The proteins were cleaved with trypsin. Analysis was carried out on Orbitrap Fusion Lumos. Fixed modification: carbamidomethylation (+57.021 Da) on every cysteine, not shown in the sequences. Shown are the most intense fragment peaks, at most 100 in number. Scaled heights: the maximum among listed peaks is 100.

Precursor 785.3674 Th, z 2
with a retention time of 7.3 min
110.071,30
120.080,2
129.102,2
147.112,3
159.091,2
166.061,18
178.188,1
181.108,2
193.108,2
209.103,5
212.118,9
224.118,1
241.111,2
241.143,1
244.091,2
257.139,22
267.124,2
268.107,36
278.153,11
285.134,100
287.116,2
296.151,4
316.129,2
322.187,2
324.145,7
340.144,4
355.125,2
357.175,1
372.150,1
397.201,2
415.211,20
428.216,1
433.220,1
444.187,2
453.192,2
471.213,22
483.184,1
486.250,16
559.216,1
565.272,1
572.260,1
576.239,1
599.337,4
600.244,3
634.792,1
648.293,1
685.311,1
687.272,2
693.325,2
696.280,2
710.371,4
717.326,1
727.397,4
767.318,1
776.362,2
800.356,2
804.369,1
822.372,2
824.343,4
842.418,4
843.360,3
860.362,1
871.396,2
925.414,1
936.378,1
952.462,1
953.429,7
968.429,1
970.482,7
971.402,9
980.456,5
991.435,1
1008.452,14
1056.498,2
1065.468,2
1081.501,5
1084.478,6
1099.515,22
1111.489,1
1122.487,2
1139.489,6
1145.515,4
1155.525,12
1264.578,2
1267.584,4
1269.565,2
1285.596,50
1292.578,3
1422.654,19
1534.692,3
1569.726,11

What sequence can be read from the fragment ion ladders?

Neutral precursor mass: 1568.720 Da, from m/z 785.3674 at charge 2+.

y ladder (C-terminus first), start = water + proton (19.018):
y1 147.112: +128.094 = K
y2 278.153: +131.041 = M
y3 415.211: +137.058 = H
y4 486.250: +71.039 = A
y5 599.337: +113.087 = L/I
y6 727.397: +128.060 = Q
y7 842.418: +115.021 = D
y8 970.482: +128.064 = Q
y9 1099.515: +129.033 = E
y10 1285.596: +186.081 = W
y11 1422.654: +137.058 = H
Between the last y ion and the whole peptide (MH+): 147.07 = F

The b series goes from the N-terminus, and its starting value is a proton (1.007):
b2 285.134: +284.127 = a gap (could be F + H, in either order)
b3 471.213: +186.079 = W
b ion 971.402: +500.189 = residues not identified by this step
b ion 1084.478: +113.076 = L/I
b ion 1155.525: +71.047 = A
b ion 1292.578: +137.053 = H
Last b ion to MH+ minus water: 259.14 = a gap (could be K + M, in either order)

Sequence matched: FHWEQDQIAHMK (theoretical mass 1568.719 Da). The ladders do not distinguish L from I.

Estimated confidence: almost certain, 99%
Labelled peaks: immonium H at 110.071, immonium F at 120.080, y(1)-H2O+ at 129.102, y(1)+ at 147.112, immonium W at 159.091, int AH-CO at 181.108, int AH at 209.103, int QD at 244.091, a(2)+ at 257.139, b(2)-H2O+ at 267.124, y(2)+ at 278.153, b(2)+ at 285.134, int HW-CO at 296.151, int WE at 316.129, int IAH at 322.187, int HW at 324.145, int AHM at 340.144, int DQI at 357.175, int QDQ at 372.150, y(3)-H2O+ at 397.201, y(3)+ at 415.211, int DQIA at 428.216, int WEQ at 444.187, b(3)+ at 471.213, y(4)+ at 486.250, int WEQD at 559.216, y(5)+ at 599.337, y(10)-NH3++ at 634.792, y(6)-NH3+ at 710.371, y(6)+ at 727.397, parent-H2O++ at 776.362, y(7)+ at 842.418, y(8)-H2O+ at 952.462, y(8)+ at 970.482, b(7)+ at 971.402, y(9)-H2O+ at 1081.501, b(8)+ at 1084.478, y(9)+ at 1099.515, b(9)+ at 1155.525, a(10)+ at 1264.578, y(10)-H2O+ at 1267.584, y(10)+ at 1285.596, b(10)+ at 1292.578, y(11)+ at 1422.654, parent+ at 1569.726